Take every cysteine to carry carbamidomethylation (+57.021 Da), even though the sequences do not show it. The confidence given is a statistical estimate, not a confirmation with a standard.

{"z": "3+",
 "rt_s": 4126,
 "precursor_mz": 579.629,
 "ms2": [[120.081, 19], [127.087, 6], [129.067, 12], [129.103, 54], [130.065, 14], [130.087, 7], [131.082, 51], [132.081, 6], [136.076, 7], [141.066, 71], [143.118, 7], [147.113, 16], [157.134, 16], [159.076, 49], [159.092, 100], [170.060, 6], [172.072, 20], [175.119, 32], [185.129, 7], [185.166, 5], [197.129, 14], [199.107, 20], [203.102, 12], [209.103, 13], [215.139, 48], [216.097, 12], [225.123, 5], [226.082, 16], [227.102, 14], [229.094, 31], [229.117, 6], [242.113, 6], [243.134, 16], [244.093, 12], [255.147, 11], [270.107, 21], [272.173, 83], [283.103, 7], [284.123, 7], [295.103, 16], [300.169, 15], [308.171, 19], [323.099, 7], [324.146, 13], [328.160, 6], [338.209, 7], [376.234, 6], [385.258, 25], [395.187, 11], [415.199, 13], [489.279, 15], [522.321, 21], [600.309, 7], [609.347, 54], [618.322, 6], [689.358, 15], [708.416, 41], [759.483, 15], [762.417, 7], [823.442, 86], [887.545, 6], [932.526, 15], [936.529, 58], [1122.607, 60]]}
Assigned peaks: y1 at 175.119, y2 at 272.173, y3 at 385.258, y4 at 522.321, y5 at 609.347, y6 at 708.416, y7 at 823.442, y8 at 936.529, y9 at 1122.607, b2 at 159.076, y2-NH3 at 255.147, b2-H2O at 141.066, b3-H2O at 270.107, a2 at 131.082, int NG at 172.072, int EN-CO at 216.097, int EN-H2O at 226.082, int NGG at 229.094, int LD at 229.117, int EN at 244.093, int WL at 300.169, int NGGV at 328.160, int WLD at 415.199, immonium W at 159.092
Proposed peptide: GTENGGVWLDVSHLPR
Reliability: 99%
Close rivals: none
Elemental formula: C76H117N23O24
Calculated monoisotopic mass: 1735.8642 Da
Intensity explained: 64%
Backbone bonds with an ion: 10 of 15
Stretches of unproven order: G1-T2, E3-V7

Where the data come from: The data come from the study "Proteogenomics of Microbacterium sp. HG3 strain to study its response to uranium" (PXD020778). Taxon: Microbacterium sp. Sample details: strain: HG3. The protease used was trypsin. Acquisition was done on Q Exactive HF.